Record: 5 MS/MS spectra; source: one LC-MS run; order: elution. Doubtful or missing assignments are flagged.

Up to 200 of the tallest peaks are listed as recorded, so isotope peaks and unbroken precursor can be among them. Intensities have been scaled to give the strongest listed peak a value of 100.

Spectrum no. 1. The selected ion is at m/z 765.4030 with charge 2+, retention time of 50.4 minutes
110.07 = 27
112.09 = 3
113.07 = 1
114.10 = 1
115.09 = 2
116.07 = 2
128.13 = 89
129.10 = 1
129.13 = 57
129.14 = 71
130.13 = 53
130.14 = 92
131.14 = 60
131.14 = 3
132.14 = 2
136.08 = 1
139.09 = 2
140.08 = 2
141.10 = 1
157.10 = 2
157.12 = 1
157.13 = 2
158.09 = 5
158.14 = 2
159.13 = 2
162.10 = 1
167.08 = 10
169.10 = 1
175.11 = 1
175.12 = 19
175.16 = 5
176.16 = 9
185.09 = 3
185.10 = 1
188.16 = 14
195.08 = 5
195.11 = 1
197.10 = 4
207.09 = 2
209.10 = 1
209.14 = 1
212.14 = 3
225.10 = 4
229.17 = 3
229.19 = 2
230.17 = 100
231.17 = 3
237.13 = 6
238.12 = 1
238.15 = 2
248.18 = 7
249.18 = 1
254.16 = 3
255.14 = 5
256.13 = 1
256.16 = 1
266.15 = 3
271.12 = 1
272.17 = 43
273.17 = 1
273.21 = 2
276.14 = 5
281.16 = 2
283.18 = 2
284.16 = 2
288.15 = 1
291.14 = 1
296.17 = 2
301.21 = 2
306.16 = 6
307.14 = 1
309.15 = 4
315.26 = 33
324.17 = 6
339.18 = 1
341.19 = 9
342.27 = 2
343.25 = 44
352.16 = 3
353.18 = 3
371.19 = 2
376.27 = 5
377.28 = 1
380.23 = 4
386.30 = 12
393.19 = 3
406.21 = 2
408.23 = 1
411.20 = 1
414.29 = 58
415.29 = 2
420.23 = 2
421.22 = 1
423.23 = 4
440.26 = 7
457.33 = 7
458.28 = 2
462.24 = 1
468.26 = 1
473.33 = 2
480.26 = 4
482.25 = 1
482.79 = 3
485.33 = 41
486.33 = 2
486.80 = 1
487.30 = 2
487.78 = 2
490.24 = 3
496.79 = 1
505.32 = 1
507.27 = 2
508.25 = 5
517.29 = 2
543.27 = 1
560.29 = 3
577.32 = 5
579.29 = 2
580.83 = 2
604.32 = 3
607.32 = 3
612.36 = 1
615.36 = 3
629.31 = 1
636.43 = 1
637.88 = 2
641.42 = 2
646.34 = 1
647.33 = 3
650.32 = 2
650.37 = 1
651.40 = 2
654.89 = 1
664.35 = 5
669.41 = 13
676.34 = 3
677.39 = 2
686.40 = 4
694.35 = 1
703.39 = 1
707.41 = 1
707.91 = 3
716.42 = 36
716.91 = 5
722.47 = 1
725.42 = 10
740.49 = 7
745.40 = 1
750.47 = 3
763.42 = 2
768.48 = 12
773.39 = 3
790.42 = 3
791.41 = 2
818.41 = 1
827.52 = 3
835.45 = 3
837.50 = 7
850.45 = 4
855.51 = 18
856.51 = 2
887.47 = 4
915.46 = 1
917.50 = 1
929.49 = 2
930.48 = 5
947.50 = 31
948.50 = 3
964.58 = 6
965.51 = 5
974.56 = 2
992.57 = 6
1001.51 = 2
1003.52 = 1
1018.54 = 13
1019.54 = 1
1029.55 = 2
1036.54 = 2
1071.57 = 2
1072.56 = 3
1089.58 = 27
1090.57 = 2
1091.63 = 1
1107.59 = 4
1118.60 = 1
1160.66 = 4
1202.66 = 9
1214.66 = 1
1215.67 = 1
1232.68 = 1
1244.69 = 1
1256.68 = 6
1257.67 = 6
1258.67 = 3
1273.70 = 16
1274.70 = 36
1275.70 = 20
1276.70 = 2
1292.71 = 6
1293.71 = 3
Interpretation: [TMT6plex]-LAAPSVSHVS[Phospho]PR (0.99)
Fragment assignments:
110.07  Imm-H
112.09  Imm-R-NH3
128.13  reporter
129.13  reporter
129.14  reporter
130.13  reporter
130.14  reporter
131.14  reporter
131.14  reporter
132.14  reporter isotope
141.10  int. AP-CO
157.10  int. PS-CO
158.09  y1-NH3
167.08  int. PS-H2O
169.10  int. AP
175.12  y1
185.09  int. PS
197.10  int. SH-CO
207.09  int. SH-H2O
209.14  int. HV-CO
225.10  int. SH
230.17  intact tag
231.17  intact tag isotope
237.13  int. HV
238.12  int. APS-H2O
254.16  y2-H2O
255.14  y2-NH3
256.13  int. APS
266.15  int. PSV-H2O
272.17  y2
273.17  y2 isotope
284.16  int. PSV
306.16  int. VSH-H2O
315.26  a1
324.17  int. VSH
341.19  y3-H3PO4
343.25  b1
371.19  int. PSVS
386.30  a2
411.20  int. SVSH
414.29  b2
415.29  b2 isotope
423.23  int. VSHV
440.26  y4-H3PO4
457.33  a3
485.33  b3
486.33  b3 isotope
487.78  b8-H2O^2
496.79  b8^2
508.25  int. PSVSH
577.32  y5-H3PO4
580.83  b10-H3PO4^2
607.32  int. PSVSHV
641.42  a5
651.40  b5-H2O
664.35  y6-H3PO4
669.41  b5
716.42  precursor-H3PO4^2
716.91  precursor-H3PO4^2 isotope
740.49  a6
750.47  b6-H2O
763.42  y7-H3PO4
768.48  b6
827.52  a7
837.50  b7-H2O
850.45  y8-H3PO4
855.51  b7
856.51  b7 isotope
947.50  y9-H3PO4
948.50  y9-H3PO4 isotope
964.58  a8
974.56  b8-H2O
992.57  b8
1018.54  y10-H3PO4
1019.54  y10-H3PO4 isotope
1089.58  y11-H3PO4
1090.57  y11-H3PO4 isotope
1091.63  b9
1160.66  b10-H3PO4

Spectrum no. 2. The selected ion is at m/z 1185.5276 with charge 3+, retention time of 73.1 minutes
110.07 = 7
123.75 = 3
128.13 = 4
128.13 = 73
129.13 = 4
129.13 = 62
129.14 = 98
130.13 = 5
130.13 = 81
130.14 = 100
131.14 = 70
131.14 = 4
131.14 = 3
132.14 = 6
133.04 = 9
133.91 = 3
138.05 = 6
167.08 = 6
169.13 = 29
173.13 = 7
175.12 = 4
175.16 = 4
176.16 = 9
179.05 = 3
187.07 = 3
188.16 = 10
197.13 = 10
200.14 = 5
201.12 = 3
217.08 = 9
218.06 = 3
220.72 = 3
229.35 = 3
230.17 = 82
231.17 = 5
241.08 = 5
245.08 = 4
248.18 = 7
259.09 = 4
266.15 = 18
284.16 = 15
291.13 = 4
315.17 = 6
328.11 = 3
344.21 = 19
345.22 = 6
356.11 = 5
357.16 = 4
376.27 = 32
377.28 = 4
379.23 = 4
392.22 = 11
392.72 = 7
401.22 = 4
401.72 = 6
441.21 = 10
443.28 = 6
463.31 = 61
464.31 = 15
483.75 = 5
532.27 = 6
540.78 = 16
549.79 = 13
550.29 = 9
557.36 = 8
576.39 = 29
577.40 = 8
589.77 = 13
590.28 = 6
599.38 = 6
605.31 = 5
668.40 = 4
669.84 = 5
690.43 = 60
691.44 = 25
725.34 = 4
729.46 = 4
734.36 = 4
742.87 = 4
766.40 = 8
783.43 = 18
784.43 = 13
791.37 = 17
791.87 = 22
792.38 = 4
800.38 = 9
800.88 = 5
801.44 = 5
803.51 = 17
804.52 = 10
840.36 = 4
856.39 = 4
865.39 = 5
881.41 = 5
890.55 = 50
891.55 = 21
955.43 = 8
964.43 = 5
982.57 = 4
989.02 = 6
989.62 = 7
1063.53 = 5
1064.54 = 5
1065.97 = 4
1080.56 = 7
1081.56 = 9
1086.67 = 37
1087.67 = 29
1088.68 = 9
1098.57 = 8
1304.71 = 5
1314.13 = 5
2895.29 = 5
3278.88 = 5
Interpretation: [TMT6plex]-NVRS[Phospho]DISDQEEDEES[Phospho]EGC[Carbamidomethyl]PVSINLSK[TMT6plex] (0.55) or [TMT6plex]-NVRS[Phospho]DIS[Phospho]DQEEDEESEGC[Carbamidomethyl]PVSINLSK[TMT6plex] (0.40)
Fragment assignments (first sequence):
128.13  reporter
128.13  reporter
129.13  reporter
129.13  reporter
129.14  reporter
130.13  reporter
130.13  reporter
130.14  reporter
131.14  reporter
131.14  reporter
131.14  reporter
132.14  reporter isotope
133.04  Imm-C(cam)
169.13  int. PV-CO
173.13  int. IS-CO
187.07  int. EG
197.13  int. PV
201.12  int. IS
217.08  int. ED-CO
218.06  int. GC[Carbamidomethyl]
230.17  intact tag
231.17  intact tag isotope
241.08  int. EE-H2O
245.08  int. ED
259.09  int. EE
266.15  int. PVS-H2O
284.16  int. PVS
315.17  int. SIN
344.21  b1
345.22  b1 isotope
357.16  int. C[Carbamidomethyl]PV
376.27  y1
377.28  y1 isotope
392.22  b5-H3PO4^2
392.72  b5-H3PO4^2 isotope
441.21  b5^2
443.28  b2
463.31  y2
464.31  y2 isotope
549.79  b8-H3PO4^2
550.29  b8-H3PO4^2 isotope
576.39  y3
577.40  y3 isotope
589.77  b8-H2O^2
590.28  b8-H2O^2 isotope
599.38  b3
668.40  b4-H3PO4
690.43  y4
691.44  y4 isotope
742.87  b11-H3PO4^2
783.43  b5-H3PO4
784.43  b5-H3PO4 isotope
791.87  y12-NH3^2
803.51  y5
804.52  y5 isotope
840.36  b12-H2O^2
856.39  y13-NH3^2
881.41  b5
890.55  y6
891.55  y6 isotope
989.62  y7
1086.67  y8
1087.67  y8 isotope
1088.68  y8 2nd isotope
1098.57  b8-H3PO4

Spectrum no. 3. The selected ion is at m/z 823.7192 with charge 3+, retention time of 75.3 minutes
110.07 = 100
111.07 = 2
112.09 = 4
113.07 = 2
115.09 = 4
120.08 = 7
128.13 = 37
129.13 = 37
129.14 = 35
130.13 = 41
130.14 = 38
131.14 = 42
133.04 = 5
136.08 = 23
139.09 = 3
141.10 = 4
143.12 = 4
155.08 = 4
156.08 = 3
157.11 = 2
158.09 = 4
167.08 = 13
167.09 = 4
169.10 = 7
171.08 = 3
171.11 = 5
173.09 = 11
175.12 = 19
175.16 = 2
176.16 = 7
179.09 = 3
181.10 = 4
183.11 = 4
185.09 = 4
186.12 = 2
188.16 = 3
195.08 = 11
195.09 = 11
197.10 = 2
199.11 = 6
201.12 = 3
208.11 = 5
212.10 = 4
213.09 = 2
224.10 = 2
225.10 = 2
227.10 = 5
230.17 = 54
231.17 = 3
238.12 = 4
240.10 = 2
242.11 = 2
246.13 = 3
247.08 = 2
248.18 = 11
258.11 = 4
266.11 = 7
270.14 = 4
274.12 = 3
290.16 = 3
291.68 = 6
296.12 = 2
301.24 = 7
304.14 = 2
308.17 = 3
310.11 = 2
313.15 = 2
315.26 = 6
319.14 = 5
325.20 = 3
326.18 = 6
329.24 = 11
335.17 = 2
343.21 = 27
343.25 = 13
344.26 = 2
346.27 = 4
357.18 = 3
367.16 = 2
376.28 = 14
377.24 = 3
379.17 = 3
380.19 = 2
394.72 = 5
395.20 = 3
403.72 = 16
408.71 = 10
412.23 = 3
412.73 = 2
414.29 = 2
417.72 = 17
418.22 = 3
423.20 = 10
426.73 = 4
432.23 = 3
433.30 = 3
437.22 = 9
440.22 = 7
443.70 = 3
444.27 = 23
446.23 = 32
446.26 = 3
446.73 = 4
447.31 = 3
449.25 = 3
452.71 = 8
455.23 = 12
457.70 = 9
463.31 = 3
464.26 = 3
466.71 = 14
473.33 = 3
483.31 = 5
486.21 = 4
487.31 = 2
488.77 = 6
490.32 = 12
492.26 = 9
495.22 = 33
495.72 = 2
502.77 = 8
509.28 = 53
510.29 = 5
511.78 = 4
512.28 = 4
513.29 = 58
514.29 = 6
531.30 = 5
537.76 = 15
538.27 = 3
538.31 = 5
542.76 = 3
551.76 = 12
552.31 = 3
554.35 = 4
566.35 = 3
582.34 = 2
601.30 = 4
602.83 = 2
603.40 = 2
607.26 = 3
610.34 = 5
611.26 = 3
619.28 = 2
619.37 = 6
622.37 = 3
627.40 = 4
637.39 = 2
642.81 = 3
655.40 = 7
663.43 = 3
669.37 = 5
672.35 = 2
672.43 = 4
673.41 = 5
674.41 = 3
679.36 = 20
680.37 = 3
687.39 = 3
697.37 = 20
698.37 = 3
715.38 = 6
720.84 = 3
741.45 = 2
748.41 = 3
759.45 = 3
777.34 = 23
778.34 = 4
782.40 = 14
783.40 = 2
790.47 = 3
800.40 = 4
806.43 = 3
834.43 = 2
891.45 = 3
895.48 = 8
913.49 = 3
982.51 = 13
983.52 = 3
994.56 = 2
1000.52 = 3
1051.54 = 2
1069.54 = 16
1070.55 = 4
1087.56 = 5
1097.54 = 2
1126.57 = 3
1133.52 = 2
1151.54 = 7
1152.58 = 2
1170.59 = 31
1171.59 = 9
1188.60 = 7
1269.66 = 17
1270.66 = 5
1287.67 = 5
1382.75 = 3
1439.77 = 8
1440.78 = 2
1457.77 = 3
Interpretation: [TMT6plex]-VDS[Phospho]PSHGLVTSSLC[Carbamidomethyl]IPS[Phospho]PAR (0.85) or [TMT6plex]-VDSPS[Phospho]HGLVTSSLC[Carbamidomethyl]IPS[Phospho]PAR (0.15)
Fragment assignments (first sequence):
110.07  Imm-H
111.07  Imm-H isotope
112.09  Imm-R-NH3
128.13  reporter
129.13  reporter
129.14  reporter
130.13  reporter
130.14  reporter
131.14  reporter
133.04  Imm-C(cam)
141.10  int. PA-CO
143.12  int. GL-CO
157.11  y1-H2O
158.09  y1-NH3
167.08  int. PS-H2O
167.09  int. HG-CO
169.10  int. PA
171.11  int. GL
175.12  y1
183.11  int. VT-H2O
185.09  int. PS
195.09  int. HG
197.10  int. SH-CO
201.12  int. VT
225.10  int. SH
230.17  intact tag
231.17  intact tag isotope
246.13  int. LC[Carbamidomethyl]-CO
274.12  int. LC[Carbamidomethyl]
301.24  a1
308.17  int. HGL
325.20  y3-H2O
326.18  y3-NH3
329.24  b1
343.21  y3
379.17  int. PSHG
395.20  int. SHGL
412.23  y4-H3PO4
417.72  b6-H3PO4^2
418.22  b6-H3PO4^2 isotope
444.27  b2
446.23  b7-H3PO4^2
446.73  b7-H3PO4^2 isotope
457.70  b6-H2O^2
466.71  b6^2
486.21  b7-H2O^2
492.26  int. PSHGL
495.22  b7^2
495.72  b7^2 isotope
502.77  b8-H3PO4^2
509.28  y5-H3PO4
510.29  y5-H3PO4 isotope
513.29  b3-H3PO4
514.29  b3-H3PO4 isotope
542.76  b8-H2O^2
551.76  b8^2
552.31  b9-H3PO4^2
601.30  b9^2
602.83  b10-H3PO4^2
607.26  y5
610.34  b4-H3PO4
611.26  b3
622.37  y6-H3PO4
642.81  b10-H2O^2
697.37  b5-H3PO4
698.37  b5-H3PO4 isotope
777.34  b5-H2O
778.34  b5-H2O isotope
782.40  y7-H3PO4
783.40  y7-H3PO4 isotope
834.43  b6-H3PO4
891.45  b7-H3PO4
895.48  y8-H3PO4
982.51  y9-H3PO4
983.52  y9-H3PO4 isotope
1069.54  y10-H3PO4
1070.55  y10-H3PO4 isotope
1170.59  y11-H3PO4
1171.59  y11-H3PO4 isotope
1269.66  y12-H3PO4
1270.66  y12-H3PO4 isotope
1382.75  y13-H3PO4
1439.77  y14-H3PO4
1440.78  y14-H3PO4 isotope

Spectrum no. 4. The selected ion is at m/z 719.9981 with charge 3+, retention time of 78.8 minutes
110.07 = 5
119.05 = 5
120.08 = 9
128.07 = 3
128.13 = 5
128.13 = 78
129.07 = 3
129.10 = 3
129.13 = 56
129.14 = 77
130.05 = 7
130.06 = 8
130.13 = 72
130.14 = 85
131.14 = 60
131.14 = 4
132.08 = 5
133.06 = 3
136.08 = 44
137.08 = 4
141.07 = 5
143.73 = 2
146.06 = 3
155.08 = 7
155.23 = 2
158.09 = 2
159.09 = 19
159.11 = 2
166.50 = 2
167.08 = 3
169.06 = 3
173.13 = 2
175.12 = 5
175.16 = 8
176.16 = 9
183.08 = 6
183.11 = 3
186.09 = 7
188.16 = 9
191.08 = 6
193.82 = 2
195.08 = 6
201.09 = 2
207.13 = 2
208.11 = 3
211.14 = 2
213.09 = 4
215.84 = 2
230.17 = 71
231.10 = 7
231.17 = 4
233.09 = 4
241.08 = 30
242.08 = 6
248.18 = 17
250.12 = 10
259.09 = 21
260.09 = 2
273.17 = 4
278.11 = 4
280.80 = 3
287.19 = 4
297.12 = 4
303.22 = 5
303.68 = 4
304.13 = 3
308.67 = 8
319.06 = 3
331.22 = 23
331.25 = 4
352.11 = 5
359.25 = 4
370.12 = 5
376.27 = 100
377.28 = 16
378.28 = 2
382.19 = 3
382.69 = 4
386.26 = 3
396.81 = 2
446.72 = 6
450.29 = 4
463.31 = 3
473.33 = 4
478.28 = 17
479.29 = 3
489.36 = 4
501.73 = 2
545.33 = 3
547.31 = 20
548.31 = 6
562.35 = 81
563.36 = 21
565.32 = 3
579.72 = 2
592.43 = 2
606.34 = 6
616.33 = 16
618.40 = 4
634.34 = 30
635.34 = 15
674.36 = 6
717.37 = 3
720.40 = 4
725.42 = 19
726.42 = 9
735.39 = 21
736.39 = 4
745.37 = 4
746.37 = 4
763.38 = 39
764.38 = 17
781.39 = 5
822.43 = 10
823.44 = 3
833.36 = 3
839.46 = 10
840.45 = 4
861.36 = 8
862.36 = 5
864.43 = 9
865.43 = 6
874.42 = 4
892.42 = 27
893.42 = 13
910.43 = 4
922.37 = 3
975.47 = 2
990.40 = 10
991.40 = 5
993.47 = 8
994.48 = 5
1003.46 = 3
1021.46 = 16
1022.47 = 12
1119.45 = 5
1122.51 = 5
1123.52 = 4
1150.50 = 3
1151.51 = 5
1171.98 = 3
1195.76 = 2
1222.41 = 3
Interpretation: [TMT6plex]-TFSS[Phospho]EEEEANYWK[TMT6plex] (0.90) or [TMT6plex]-TFS[Phospho]SEEEEANYWK[TMT6plex] (0.10)
Fragment assignments (first sequence):
120.08  Imm-F
128.13  reporter
128.13  reporter
129.13  reporter
129.14  reporter
130.13  reporter
130.14  reporter
131.14  reporter
131.14  reporter
136.08  Imm-Y
137.08  Imm-Y isotope
158.09  int. AN-CO
159.09  Imm-W
183.08  int. EA-H2O
186.09  int. AN
201.09  int. EA
230.17  intact tag
231.10  int. EE-CO
231.17  intact tag isotope
241.08  int. EE-H2O
242.08  int. EE-H2O isotope
250.12  int. NY-CO
259.09  int. EE
260.09  int. EE isotope
273.17  y2-NH3^2
278.11  int. NY
303.22  a1
331.22  b1
359.25  y1-NH3
376.27  y1
377.28  y1 isotope
378.28  y1 2nd isotope
450.29  a2
478.28  b2
479.29  b2 isotope
545.33  y2-NH3
547.31  b3-H2O
548.31  b3-H2O isotope
562.35  y2
563.36  y2 isotope
565.32  b3
634.34  b4-H3PO4
635.34  b4-H3PO4 isotope
725.42  y3
726.42  y3 isotope
763.38  b5-H3PO4
764.38  b5-H3PO4 isotope
822.43  y4-NH3
823.44  y4-NH3 isotope
833.36  a5
839.46  y4
840.45  y4 isotope
861.36  b5
862.36  b5 isotope
892.42  b6-H3PO4
893.42  b6-H3PO4 isotope
990.40  b6
991.40  b6 isotope
1021.46  b7-H3PO4
1022.47  b7-H3PO4 isotope
1119.45  b7
1150.50  b8-H3PO4

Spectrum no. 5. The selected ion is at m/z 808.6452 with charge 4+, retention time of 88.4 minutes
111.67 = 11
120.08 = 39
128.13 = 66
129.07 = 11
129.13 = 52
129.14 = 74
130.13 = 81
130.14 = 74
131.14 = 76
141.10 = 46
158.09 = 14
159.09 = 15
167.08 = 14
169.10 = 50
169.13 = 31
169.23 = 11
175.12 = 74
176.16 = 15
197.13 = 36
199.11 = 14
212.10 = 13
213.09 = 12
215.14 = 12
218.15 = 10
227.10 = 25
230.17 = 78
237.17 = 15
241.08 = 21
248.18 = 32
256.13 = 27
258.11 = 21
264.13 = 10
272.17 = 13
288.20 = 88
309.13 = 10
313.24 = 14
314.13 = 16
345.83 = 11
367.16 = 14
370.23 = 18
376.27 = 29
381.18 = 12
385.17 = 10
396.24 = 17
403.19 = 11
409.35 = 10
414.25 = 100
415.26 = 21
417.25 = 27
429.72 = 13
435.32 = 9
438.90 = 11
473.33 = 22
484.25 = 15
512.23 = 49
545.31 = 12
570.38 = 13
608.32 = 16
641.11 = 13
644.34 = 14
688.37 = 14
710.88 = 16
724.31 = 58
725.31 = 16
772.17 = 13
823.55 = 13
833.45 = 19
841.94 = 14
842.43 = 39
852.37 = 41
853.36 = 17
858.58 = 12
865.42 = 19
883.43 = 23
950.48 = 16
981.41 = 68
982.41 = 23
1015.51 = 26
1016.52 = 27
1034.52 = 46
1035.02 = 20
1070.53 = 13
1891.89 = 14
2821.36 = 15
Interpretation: [TMT6plex]-TT[Phospho]PDQELAPASEPVWERPWSVEEIR (0.85) or another sequence or form (0.15)
Fragment assignments:
128.13  reporter
129.13  reporter
129.14  reporter
130.13  reporter
130.14  reporter
131.14  reporter
158.09  y1-NH3
159.09  Imm-W
175.12  y1
230.17  intact tag
256.13  int. PAS
288.20  y2
314.13  int. SEP
385.17  int. PASE
414.25  b2-H3PO4
415.26  b2-H3PO4 isotope
417.25  y3
512.23  b2
724.31  b4
725.31  b4 isotope
841.94  y13^2
852.37  b5
853.36  b5 isotope
883.43  b6-H3PO4
981.41  b6
982.41  b6 isotope
1015.51  y8
1016.52  y8 isotope

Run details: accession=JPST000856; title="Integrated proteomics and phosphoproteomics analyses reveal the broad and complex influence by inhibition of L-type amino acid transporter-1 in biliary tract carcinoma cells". The sample material stems from Homo sapiens. Sample details: strain: KKU-100; material: biliary tract cancer cells; extract: IMAC phosphopeptide enrichment. Digestion: trypsin. MS instrument: Q Exactive.